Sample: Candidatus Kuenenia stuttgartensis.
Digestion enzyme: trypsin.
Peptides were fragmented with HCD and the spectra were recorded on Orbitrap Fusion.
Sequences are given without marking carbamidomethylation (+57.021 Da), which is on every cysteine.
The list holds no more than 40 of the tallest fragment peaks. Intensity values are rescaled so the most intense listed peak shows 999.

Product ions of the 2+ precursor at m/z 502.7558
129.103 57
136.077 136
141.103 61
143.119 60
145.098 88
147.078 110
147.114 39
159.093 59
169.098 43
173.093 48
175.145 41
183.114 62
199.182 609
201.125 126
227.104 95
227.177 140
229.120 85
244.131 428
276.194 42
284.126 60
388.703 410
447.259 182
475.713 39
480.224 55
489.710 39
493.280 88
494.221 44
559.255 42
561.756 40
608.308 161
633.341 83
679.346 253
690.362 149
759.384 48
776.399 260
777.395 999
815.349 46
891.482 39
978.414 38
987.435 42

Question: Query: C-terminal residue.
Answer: Lysine (K)

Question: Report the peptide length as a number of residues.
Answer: Residue count: 9.

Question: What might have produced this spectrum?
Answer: IDPADFQAK
Est. probability: 0.99

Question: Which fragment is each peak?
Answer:
129.103 → y1-H2O
147.114 → y1
201.125 → a2
229.120 → b2
284.126 → internal DPA
388.703 → y7²⁺
493.280 → y4
559.255 → internal PADFQ
608.308 → y5
679.346 → y6
776.399 → y7